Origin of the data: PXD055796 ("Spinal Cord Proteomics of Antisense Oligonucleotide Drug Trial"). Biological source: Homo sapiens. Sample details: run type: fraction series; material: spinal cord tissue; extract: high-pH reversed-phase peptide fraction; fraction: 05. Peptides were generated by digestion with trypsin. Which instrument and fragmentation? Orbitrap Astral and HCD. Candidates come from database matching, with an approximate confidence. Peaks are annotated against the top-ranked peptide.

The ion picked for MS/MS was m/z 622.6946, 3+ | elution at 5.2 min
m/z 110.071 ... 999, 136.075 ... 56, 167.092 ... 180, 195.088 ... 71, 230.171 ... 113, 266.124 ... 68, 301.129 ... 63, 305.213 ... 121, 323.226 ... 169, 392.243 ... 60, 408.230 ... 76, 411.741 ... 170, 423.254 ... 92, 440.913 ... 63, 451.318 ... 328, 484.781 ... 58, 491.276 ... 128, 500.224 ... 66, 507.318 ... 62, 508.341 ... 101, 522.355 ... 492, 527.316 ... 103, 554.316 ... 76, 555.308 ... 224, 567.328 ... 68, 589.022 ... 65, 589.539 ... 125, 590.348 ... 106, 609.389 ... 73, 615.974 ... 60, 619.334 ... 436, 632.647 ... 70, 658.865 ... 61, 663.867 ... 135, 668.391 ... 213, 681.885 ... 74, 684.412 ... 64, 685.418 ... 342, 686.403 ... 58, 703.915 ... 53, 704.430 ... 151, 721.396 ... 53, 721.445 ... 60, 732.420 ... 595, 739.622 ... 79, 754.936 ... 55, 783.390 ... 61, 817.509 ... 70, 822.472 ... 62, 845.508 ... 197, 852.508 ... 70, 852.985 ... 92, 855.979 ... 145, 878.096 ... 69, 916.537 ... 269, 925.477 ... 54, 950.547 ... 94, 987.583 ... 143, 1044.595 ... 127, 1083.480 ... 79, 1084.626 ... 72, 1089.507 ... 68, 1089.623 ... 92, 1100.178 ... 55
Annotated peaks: 451.318 is y1; 522.355 is y2; 685.418 is y3; 822.472 is y4; 411.741 is y4 2+; 491.276 is b2; 619.334 is b3; 732.420 is b4; 845.508 is b5; 916.537 is b6; 987.583 is b7; 1044.595 is b8; 668.391 is y3-NH3; 817.509 is a5; 167.092 is int GH-CO; 195.088 is int GH; 266.124 is int AGH; 301.129 is int HY; 110.071 is immonium H; 136.075 is immonium Y; 305.213 is tag ion
Peptide call: (tmtpro)-ADQLIAAGHYAK(tmtpro)
Est. probability: 99%
Modifications: a TMTpro tag on the N-terminus and a TMTpro tag on K12; Molecular formula: C72[13C]14H138N18[15N]4O23; Backbone bonds with an ion: 10 of 11